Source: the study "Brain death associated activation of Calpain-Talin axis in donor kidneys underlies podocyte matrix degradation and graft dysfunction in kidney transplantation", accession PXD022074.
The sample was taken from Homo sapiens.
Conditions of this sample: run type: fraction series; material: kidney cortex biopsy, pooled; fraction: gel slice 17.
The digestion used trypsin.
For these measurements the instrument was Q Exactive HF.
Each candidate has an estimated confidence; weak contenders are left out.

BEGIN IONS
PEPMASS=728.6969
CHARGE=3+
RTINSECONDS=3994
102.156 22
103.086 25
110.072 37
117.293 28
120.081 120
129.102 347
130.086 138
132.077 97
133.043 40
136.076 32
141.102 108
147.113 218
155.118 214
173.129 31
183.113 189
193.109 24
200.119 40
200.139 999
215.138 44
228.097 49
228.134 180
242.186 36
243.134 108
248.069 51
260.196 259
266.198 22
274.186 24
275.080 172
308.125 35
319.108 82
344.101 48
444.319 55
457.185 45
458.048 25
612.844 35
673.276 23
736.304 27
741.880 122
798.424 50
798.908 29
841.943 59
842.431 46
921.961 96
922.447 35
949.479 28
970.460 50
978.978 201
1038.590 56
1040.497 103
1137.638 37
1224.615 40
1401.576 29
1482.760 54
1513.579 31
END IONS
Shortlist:
* NINC[Carbamidomethyl]SIEESFQRFDAILK: near certain, 99%
Modified residues: carbamidomethylation on C4; Matched intensity: 68%; Cleavages seen: 10 of 17; Protein match: Hydroxymethylglutaryl-CoA lyase, mitochondrial (HMGCL, P35914); Protein's organism: Homo sapiens; Order not shown by the fragments: N1-I2, F10-D14, A15-I16
Peak annotations:
147.113: y1+
260.196: y2+
444.319: y4+
1137.638: y9+
612.844: y10++
1482.760: y12+
741.880: y12++
798.424: y13++
841.943: y14++
921.961: y15++
978.978: y16++
228.134: b2+
129.102: y1-H2O+
130.086: y1-NH3+
242.186: y2-H2O+
970.460: y16-NH3++
200.139: a2+
215.138: internal IE-CO
243.134: internal IE
248.069: internal C[Carbamidomethyl]S
275.080: internal NC[Carbamidomethyl]
120.081: immonium F
133.043: immonium C(cam)